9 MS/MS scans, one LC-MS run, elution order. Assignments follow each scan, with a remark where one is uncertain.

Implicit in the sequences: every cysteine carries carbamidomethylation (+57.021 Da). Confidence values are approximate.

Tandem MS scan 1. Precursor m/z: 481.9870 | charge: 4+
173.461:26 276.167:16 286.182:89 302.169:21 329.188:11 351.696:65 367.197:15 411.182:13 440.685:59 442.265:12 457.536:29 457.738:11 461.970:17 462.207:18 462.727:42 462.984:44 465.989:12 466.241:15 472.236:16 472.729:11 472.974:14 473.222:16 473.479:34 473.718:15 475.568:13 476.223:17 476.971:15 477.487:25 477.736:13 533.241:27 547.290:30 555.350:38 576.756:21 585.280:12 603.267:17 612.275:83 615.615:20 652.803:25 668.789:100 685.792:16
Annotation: 351.696 (b6++); 442.265 (b4+); 457.536 (y12+++); 465.989 (p-CH4SO++++); 466.241 (p-CH4SO++++ M+1); 476.223 (y8++); 477.487 (p-H2O++++); 477.736 (p-H2O++++ M+1); 533.241 (y9++); 555.350 (b5+); 576.756 (y10++); 603.267 (y11-H2O++); 612.275 (y11++); 685.792 (y12++)
Plausible peptides:
- KLEALM[Oxidation]ASNDSANRTCK (confidence 90%)
PTMs: oxidation on M6
Formula: C76H133N25O29S2
Calculated monoisotopic mass: 1923.9142 Da
Precursor mass error: +2.4 ppm
Explained intensity: 36%
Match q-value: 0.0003
Residues the ladder does not order: K1-A4, D10-K17

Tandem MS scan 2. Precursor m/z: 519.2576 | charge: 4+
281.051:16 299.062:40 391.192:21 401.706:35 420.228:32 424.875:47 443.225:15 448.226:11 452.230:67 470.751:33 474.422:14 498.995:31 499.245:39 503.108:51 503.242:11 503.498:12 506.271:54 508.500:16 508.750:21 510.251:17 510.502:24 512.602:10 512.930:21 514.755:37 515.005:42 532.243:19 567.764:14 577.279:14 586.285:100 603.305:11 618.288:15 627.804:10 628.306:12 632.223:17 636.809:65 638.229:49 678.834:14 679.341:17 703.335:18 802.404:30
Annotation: 391.192 (y10+++); 401.706 (b8++); 420.228 (y7++); 424.875 (y11+++); 443.225 (b9-H2O++); 452.230 (b9++); 470.751 (y8++); 506.271 (y9++); 514.755 (p-H2O++++); 515.005 (p-NH3++++); 532.243 (b10++); 567.764 (b11++); 577.279 (y10-H2O++); 586.285 (y10++); 618.288 (b12++); 627.804 (y11-H2O++); 628.306 (y11-H2O++ M+1); 636.809 (y11++); 703.335 (b7+); 802.404 (b8+)
Plausible peptides:
- ARVSSSDVTCATPPERQGR (confidence 90%)
PTMs: only the fixed ones
Formula: C82H140N30O31S
Calculated monoisotopic mass: 2073.0021 Da
Precursor mass error: -0.4 ppm
Explained intensity: 60%
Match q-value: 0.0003
Residues the ladder does not order: A1-D7, P13-R19

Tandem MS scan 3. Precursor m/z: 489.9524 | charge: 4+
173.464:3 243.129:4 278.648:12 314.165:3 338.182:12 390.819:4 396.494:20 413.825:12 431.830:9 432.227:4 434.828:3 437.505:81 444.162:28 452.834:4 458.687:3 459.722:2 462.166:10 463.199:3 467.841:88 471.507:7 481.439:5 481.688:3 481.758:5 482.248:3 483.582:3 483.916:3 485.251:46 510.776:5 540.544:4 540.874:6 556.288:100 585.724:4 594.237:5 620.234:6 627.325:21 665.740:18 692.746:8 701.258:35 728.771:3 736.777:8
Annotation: 243.129 (y3++); 278.648 (y4++); 314.165 (y5++); 338.182 (y2+); 390.819 (b10+++); 444.162 (b11+++); 467.841 (b12+++); 485.251 (y3+); 540.544 (b14+++); 540.874 (b14+++ M+1); 556.288 (y4+); 585.724 (b10++); 627.325 (y5+); 665.740 (b11++); 692.746 (b12-NH3++); 701.258 (b12++); 736.777 (b13++)
Plausible peptides:
- DRDSDHSENNCAAFYR (confidence 90%)
PTMs: only the fixed ones
Formula: C78H113N27O31S
Calculated monoisotopic mass: 1955.7817 Da
Precursor mass error: -0.6 ppm
Explained intensity: 67%
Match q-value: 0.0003
Residues the ladder does not order: D1-N10, Y15-R16

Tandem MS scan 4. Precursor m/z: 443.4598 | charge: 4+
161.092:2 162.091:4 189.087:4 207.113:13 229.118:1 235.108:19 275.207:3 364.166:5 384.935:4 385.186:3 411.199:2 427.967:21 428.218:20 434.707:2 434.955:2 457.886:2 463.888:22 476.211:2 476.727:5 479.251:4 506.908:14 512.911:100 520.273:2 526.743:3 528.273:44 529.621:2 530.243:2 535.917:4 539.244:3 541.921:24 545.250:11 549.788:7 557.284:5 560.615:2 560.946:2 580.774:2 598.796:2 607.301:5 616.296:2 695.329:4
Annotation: 207.113 (a2+); 235.108 (b2+); 364.166 (b3-H2O+); 384.935 (y14++++); 385.186 (y14++++ M+1); 411.199 (y11+++); 463.888 (y13+++); 476.211 (y4+); 476.727 (y8++); 512.911 (y14+++); 541.921 (y15+++); 580.774 (y10++); 616.296 (y11++); 695.329 (y13++)
Plausible peptides:
- FSFGTAAHPIEHGEDR (confidence 99%)
PTMs: none
Formula: C78H111N23O25
Calculated monoisotopic mass: 1769.8121 Da
Precursor mass error: -1.2 ppm
Explained intensity: 54%
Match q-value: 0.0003
Residues the ladder does not order: G4-T5, A7-H8, P9-H12, G13-R16

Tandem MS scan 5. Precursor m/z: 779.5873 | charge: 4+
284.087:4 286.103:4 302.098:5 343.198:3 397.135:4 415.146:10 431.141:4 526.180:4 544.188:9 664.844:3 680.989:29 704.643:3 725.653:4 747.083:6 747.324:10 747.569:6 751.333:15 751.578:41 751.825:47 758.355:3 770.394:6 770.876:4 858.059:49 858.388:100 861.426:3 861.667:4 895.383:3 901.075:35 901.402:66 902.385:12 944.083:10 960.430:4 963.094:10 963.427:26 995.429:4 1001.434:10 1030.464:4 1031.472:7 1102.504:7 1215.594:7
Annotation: 284.087 (DGE-H2O internal); 286.103 (b3+); 302.098 (DGE internal); 397.135 (b4-H2O+); 415.146 (b4+); 431.141 (DGEE internal); 526.180 (b5-H2O+); 544.188 (b5+); 758.355 (y20+++); 858.059 (y23+++); 858.388 (y23+++ M+1); 901.075 (y24+++); 901.402 (y24+++ M+1); 944.083 (y25+++); 963.094 (y26+++); 963.427 (y26+++ M+1); 1001.434 (y17++)
Plausible peptides:
- [Acetyl]-ADGEEPMAVDGGCGDTGDWEGRWNHVKK (confidence 60%)

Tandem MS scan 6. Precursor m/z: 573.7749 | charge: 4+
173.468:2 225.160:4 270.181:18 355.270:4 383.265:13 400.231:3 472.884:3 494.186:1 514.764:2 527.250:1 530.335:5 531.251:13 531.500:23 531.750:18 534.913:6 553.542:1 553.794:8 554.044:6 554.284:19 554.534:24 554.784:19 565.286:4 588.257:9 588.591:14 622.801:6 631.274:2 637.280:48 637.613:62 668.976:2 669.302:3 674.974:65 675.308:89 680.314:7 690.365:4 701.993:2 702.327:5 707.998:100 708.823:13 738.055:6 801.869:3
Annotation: 270.181 (b3+); 355.270 (a4+); 383.265 (b4+); 400.231 (y6++); 472.884 (y12+++); 494.186 (FCW internal); 514.764 (y8++); 530.335 (b5+); 531.251 (y17++++); 531.500 (y17++++ M+1); 531.750 (y17++++ M+2); 534.913 (y13+++); 565.286 (y9++); 588.257 (y14+++); 588.591 (y14+++ M+1); 622.801 (y10++); 637.280 (y15+++); 637.613 (y15+++ M+1); 674.974 (y16+++); 675.308 (y16+++ M+1); 680.314 (y11++); 690.365 (b6+); 707.998 (y17+++); 708.823 (y12++); 801.869 (y13++)
Plausible peptides:
- GLVIFCWGDDTNDPENRRK (confidence 99%)
PTMs: only the fixed ones
Formula: C98H150N30O32S
Calculated monoisotopic mass: 2291.0753 Da
Precursor mass error: -2.1 ppm
Explained intensity: 83%
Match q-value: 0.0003
Residues the ladder does not order: G1-L2, N12-D13, P14-K19

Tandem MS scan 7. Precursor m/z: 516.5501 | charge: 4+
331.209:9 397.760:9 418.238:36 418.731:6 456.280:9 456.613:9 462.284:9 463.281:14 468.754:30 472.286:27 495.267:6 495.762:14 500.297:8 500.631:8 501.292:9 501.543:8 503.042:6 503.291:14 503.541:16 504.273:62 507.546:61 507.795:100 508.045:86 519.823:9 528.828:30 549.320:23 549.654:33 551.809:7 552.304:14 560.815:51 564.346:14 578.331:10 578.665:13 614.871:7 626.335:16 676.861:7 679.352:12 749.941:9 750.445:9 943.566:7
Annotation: 331.209 (y3+); 418.238 (y4+); 462.284 (b13+++); 500.297 (b14+++); 500.631 (b14+++ M+1); 549.320 (b15+++); 549.654 (b15+++ M+1); 578.331 (b16+++); 578.665 (b16+++ M+1); 614.871 (b12++); 679.352 (y6+); 749.941 (b14++); 750.445 (b14++ M+1)
Plausible peptides:
- LKGAILTTMLVSRNFSVGR (confidence 90%)
PTMs: none
Formula: C91H159N27O25S
Calculated monoisotopic mass: 2062.1721 Da
Precursor mass error: -0.4 ppm
Explained intensity: 22%
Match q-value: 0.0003
Residues the ladder does not order: L1-S12, V17-R19

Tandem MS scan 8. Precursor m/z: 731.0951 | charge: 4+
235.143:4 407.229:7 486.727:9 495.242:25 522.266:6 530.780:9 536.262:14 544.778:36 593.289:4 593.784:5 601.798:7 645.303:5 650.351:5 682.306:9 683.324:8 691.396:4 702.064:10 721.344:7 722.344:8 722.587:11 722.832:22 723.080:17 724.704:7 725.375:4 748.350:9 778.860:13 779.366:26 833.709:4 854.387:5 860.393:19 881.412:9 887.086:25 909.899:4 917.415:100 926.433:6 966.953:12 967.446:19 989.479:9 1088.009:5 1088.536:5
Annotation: 235.143 (a2+); 407.229 (y3+); 486.727 (b8-NH3++); 495.242 (b8++); 536.262 (b9-NH3++); 544.778 (b9++); 593.289 (b10-NH3++); 601.798 (b10++); 683.324 (b11++); 721.344 (y11++); 748.350 (y6+); 778.860 (y12++); 860.393 (y13++); 881.412 (b14-H2O++); 887.086 (y21+++); 917.415 (y14++); 966.953 (y15++); 967.446 (y15++ M+1); 989.479 (b8+); 1088.536 (b9+)
Plausible peptides:
- YVVRENNNVNYDWIHWAPEDPYK (confidence 90%)
PTMs: none
Formula: C135H185N35O39
Calculated monoisotopic mass: 2920.3569 Da
Precursor mass error: -1.9 ppm
Explained intensity: 66%
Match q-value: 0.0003
Residues the ladder does not order: Y1-V2, V3-N8, W13-A17, P18-D20, P21-K23

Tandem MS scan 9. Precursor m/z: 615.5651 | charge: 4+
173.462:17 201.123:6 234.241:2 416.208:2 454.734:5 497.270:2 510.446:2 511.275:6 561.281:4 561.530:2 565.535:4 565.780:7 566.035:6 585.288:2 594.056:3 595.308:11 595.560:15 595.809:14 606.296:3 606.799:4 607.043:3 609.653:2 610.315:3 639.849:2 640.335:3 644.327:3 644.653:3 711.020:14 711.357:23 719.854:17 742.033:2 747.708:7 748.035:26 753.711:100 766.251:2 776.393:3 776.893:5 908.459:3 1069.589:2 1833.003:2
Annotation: 201.123 (b2+); 416.208 (b4+); 454.734 (b8++); 511.275 (b9++); 565.535 (y18++++); 565.780 (y18++++ M+1); 566.035 (y18++++ M+2); 639.849 (y10++); 644.327 (y15+++); 711.020 (y17+++); 711.357 (y17+++ M+1); 719.854 (y11++); 753.711 (y18+++); 776.393 (y12++); 776.893 (y12++ M+1); 908.459 (b8+)
Plausible peptides:
- SIQSLHNQICSFEIEIERQK (confidence 90%)
PTMs: only the fixed ones
Formula: C105H171N31O35S
Calculated monoisotopic mass: 2458.2275 Da
Precursor mass error: +1.6 ppm
Explained intensity: 60%
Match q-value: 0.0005
Residues the ladder does not order: S1-I2, H6-Q8, S11-K20

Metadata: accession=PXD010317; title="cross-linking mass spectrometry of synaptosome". This sample is of Mus musculus origin. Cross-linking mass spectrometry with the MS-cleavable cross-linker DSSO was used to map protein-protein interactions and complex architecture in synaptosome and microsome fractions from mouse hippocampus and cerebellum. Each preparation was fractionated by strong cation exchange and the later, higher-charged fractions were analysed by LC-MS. Recorded for this sample: run type: fraction series; strain: C57BL/6; material: hippocampus; extract: synaptosome fraction; treatment: DSSO cross-linking; fraction: SCX fraction 19. The peptides come from proteins digested with trypsin. Tandem mass spectra were obtained on LTQ Orbitrap Elite by means of CID fragmentation.